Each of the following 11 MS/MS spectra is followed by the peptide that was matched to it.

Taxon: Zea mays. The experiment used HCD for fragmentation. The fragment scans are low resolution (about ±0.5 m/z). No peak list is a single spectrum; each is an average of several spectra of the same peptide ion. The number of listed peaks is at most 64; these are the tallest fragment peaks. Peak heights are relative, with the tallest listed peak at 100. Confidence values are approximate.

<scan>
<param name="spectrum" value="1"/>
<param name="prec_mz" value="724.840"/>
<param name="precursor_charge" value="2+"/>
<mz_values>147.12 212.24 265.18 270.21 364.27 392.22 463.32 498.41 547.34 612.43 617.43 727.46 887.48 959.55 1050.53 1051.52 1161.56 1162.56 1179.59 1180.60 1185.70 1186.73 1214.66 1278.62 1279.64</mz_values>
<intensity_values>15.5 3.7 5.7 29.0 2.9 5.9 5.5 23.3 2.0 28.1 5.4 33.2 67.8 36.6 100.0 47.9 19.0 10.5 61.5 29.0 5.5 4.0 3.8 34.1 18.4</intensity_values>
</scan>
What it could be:
1. AVVEYC[Carbamidomethyl]DDGPPVK: 99%
Labelled peaks: y(1) +K at 147.12; y(6) at 612.43; y(7) +D at 727.46; y(7)²⁺ at 364.27; y(8) +C[Carbamidomethyl] at 887.48; y(9) +Y at 1050.53; y(10) +E at 1179.59; y(11) +V at 1278.62; b(3) +AVV at 270.21; y(10)-H2O at 1161.56; b(11)-H2O at 1185.70; y(9) iso1 at 1051.52; y(10) iso1 at 1180.60; b(11)-H2O iso1 at 1186.73; y(11) iso1 at 1279.64

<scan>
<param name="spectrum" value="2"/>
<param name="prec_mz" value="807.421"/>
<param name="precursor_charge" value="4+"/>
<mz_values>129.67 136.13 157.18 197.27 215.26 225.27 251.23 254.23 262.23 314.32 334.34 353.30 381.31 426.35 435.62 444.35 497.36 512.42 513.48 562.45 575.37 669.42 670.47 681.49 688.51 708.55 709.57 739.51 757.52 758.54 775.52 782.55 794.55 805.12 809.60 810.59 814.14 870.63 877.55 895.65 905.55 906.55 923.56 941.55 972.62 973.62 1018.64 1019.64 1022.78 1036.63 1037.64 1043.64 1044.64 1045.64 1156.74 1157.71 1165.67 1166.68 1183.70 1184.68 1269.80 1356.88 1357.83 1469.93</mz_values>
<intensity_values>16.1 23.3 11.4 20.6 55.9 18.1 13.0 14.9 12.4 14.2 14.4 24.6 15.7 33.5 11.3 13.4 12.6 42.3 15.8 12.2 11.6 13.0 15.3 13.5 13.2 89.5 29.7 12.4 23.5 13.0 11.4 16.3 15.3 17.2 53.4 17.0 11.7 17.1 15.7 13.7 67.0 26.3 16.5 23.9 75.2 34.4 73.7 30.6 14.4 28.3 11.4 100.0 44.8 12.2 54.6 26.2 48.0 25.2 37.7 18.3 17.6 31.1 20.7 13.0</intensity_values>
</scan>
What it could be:
1. ELGVQC[Carbamidomethyl]HVLFPSSATMLSLLAYTPVHIDK: 99%
Labelled peaks: y(2) +DK at 262.23; y(4) +HI at 512.42; y(6) +PV at 708.55; y(7) +T at 809.60; y(8) +Y at 972.62; y(9) +A at 1043.64; y(10) +L at 1156.74; y(11) +L at 1269.80; y(12) +S at 1356.88; y(13) +L at 1469.93; y(19)²⁺ at 1022.78; b(8) at 923.56; b(9) +L at 1036.63; b(10) +F at 1183.70; b(15)²⁺ at 814.14; b(2)-H2O at 225.27; b(4)-H2O at 381.31; b(6)-H2O at 669.42; b(8)-H2O at 905.55; b(9)-H2O at 1018.64; b(10)-H2O at 1165.67; b(15)-H2O²⁺ at 805.12; b(16)-H2O²⁺ at 870.63; a(2) at 215.26; imm. Y at 136.13; y(4) iso1 at 513.48; y(6) iso1 at 709.57; y(7) iso1 at 810.59; y(8) iso1 at 973.62; b(9)-H2O iso1 at 1019.64; b(9) iso1 at 1037.64; y(9) iso1 at 1044.64; y(10) iso1 at 1157.71; b(10) iso1 at 1184.68; y(12) iso1 at 1357.83

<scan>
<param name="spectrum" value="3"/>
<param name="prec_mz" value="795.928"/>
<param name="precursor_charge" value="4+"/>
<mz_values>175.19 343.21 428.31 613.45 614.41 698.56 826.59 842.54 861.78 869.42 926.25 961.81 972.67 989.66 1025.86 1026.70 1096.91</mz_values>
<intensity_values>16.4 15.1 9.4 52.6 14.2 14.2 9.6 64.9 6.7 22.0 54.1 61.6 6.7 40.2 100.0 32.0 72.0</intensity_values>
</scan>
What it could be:
1. AAEALGVGPVHLVLHDSALAAGAAFASANPGAVR: 90%
Labelled peaks: y(1) +R at 175.19; y(6) at 613.45; y(9) +ASA at 842.54; y(10) +F at 989.66; b(4) at 343.21; b(18)²⁺ at 869.42; b(19)²⁺ +L at 926.25; b(20)²⁺ +A at 961.81; b(22)²⁺ +AG at 1025.86; b(24)²⁺ +AA at 1096.91; y(10)-NH3 at 972.67; a(5) at 428.31; y(6) iso1 at 614.41

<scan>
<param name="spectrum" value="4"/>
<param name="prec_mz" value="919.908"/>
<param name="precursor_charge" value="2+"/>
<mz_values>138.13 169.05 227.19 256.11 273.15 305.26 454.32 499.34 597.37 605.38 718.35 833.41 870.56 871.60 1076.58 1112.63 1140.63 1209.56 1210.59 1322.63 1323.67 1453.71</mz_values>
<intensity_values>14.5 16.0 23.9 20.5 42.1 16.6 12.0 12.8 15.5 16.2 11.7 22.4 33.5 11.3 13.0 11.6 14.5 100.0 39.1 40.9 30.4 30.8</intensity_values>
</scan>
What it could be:
1. ANSIMNPELSC[Carbamidomethyl]MDATGK: 90%
Labelled peaks: y(3) +TGK at 305.26; y(12) at 1322.63; y(13) +M at 1453.71; b(3) +ANS at 273.15; y(13)-H2O²⁺ at 718.35; b(2)-NH3 at 169.05; b(3)-NH3 at 256.11; b(5)-H2O at 499.34; y(12) iso1 at 1323.67

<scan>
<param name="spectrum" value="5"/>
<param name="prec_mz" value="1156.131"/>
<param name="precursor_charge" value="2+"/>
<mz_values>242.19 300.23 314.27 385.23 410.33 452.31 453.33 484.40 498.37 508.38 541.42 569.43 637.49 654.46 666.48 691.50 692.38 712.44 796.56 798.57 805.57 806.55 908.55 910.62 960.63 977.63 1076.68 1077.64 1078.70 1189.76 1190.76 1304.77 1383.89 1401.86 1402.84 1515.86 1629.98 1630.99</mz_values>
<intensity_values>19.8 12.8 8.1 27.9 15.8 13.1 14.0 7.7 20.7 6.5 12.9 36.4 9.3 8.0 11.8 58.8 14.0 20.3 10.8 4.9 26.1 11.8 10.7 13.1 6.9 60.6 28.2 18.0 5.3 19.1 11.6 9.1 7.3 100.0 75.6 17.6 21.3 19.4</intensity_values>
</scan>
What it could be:
1. AIGVDLLNNPDLVATDPVISFK: 90%
Labelled peaks: y(7) at 805.57; y(9) +AT at 977.63; y(10) +V at 1076.68; y(11) +L at 1189.76; y(12) +D at 1304.77; y(13) +P at 1401.86; y(14) +N at 1515.86; y(15) +N at 1629.98; b(3) +AIG at 242.19; b(6) +VDL at 569.43; b(8) +LN at 796.56; b(9) +N at 910.62; y(9)-NH3 at 960.63; y(13)-H2O at 1383.89; a(6) at 541.42; a(7) at 654.46; y(7) iso1 at 806.55; y(10) iso1 at 1077.64; y(11) iso1 at 1190.76; y(13) iso1 at 1402.84; y(15) iso1 at 1630.99

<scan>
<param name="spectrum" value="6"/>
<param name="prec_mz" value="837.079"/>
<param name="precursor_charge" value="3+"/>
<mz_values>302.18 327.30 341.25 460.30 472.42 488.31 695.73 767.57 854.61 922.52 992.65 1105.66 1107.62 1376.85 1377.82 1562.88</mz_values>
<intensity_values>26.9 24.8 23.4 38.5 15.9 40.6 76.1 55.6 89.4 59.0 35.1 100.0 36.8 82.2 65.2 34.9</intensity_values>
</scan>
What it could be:
1. DSVGTPVYQWGDVNHSSIGVVHR: 90%
Labelled peaks: y(7) at 767.57; y(8) +S at 854.61; y(10) +NH at 1105.66; y(13) +GDV at 1376.85; y(14) +W at 1562.88; b(3) +DSV at 302.18; b(5) +GT at 460.30; b(4)-H2O at 341.25; y(13) iso1 at 1377.82

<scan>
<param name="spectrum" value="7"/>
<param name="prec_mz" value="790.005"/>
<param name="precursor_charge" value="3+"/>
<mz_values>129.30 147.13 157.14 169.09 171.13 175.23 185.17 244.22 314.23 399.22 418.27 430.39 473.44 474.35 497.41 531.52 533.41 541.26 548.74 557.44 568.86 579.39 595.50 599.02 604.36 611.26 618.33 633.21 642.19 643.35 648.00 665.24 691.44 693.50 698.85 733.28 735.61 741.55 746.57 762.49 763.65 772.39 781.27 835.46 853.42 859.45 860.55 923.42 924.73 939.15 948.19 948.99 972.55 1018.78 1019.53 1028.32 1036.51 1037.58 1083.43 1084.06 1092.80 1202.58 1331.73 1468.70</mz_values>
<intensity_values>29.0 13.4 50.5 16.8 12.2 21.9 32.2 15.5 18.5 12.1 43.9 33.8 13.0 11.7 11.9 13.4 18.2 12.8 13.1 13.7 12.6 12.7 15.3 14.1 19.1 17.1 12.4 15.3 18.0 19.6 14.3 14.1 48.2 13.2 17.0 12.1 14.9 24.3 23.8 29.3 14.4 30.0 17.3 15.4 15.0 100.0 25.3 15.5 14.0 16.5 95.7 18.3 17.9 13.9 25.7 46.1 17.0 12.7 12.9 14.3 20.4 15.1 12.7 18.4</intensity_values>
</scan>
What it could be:
1. ALEC[Carbamidomethyl]PEEAHEDDLPASADGGER: 99%
Labelled peaks: y(1) +R at 175.23; y(4) +GGE at 418.27; y(5) +D at 533.41; y(6) +A at 604.36; y(7) +S at 691.44; y(8) +A at 762.49; y(9) +P at 859.45; y(9)²⁺ at 430.39; y(10) +L at 972.55; y(12) +DD at 1202.58; y(13) +E at 1331.73; y(14) +H at 1468.70; y(18)²⁺ at 948.19; y(19)²⁺ +C[Carbamidomethyl] at 1028.32; y(20)²⁺ +E at 1092.80; b(2) +AL at 185.17; b(3) +E at 314.23; b(12)²⁺ at 698.85; y(18)-H2O²⁺ at 939.15; b(13)-H2O²⁺ at 746.57; y(1)-H2O or a(2) at 157.14; y(8) iso1 at 763.65; y(9) iso1 at 860.55

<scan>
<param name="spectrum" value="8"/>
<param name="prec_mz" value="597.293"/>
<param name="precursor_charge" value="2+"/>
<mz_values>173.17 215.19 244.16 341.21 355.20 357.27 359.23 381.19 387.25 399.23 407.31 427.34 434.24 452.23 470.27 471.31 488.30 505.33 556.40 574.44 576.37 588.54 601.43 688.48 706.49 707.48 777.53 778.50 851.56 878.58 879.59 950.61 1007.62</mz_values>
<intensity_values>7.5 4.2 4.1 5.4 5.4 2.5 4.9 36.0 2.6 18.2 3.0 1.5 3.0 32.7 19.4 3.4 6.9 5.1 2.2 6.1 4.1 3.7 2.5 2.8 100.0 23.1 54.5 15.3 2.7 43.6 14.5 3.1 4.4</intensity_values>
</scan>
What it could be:
1. EGETAIAFAER: 99%
Labelled peaks: y(6) at 706.49; y(7) +A at 777.53; y(8) +T at 878.58; y(9) +E at 1007.62; b(5) at 488.30; b(6) +I at 601.43; y(3)-H2O at 357.27; y(4)-NH3 at 505.33; y(5)-NH3 at 576.37; y(6)-H2O at 688.48; b(4)-H2O at 399.23; b(5)-H2O at 470.27; prec-H2O²⁺ at 588.54; b(5)-H2O iso1 at 471.31; y(6) iso1 at 707.48; y(7) iso1 at 778.50; y(8) iso1 at 879.59

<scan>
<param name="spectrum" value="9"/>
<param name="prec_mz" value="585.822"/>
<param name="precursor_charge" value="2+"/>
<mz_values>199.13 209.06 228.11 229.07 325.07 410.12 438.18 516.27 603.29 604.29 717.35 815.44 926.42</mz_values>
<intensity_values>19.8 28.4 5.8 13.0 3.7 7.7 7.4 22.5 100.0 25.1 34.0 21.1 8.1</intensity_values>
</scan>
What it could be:
1. EPEVLSLVER: 90%
Labelled peaks: y(4) at 516.27; y(5) +S at 603.29; y(7) +VL at 815.44; y(8)-H2O at 926.42; b(2)-H2O at 209.06; b(4)-NH3 at 438.18; a(2) at 199.13; y(5) iso1 at 604.29

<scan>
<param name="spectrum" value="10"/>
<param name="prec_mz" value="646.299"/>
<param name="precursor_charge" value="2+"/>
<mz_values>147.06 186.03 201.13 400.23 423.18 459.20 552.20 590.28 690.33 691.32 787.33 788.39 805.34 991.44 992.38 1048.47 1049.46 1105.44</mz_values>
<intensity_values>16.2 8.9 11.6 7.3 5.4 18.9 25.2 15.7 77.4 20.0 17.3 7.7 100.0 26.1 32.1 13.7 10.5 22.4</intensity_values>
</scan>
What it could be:
1. ADGGWDTATIER: 90%
Labelled peaks: y(6) at 690.33; y(7) +D at 805.34; y(8) +W at 991.44; y(9) +G at 1048.47; y(10) +G at 1105.44; y(3)-NH3 at 400.23; y(7)-H2O at 787.33; a(5) at 459.20; y(6) iso1 at 691.32; y(9) iso1 at 1049.46

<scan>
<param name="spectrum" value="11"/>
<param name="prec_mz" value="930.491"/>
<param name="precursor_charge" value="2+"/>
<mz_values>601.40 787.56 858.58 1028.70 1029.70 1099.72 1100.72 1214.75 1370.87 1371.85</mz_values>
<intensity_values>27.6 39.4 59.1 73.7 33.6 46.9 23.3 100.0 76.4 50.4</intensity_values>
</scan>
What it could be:
1. DNLFGVDAGLALSETLPK: 90%
Labelled peaks: y(7) at 787.56; y(8) +A at 858.58; y(10) +GL at 1028.70; y(11) +A at 1099.72; y(12) +D at 1214.75; y(14) +GV at 1370.87; y(10) iso1 at 1029.70; y(11) iso1 at 1100.72; y(14) iso1 at 1371.85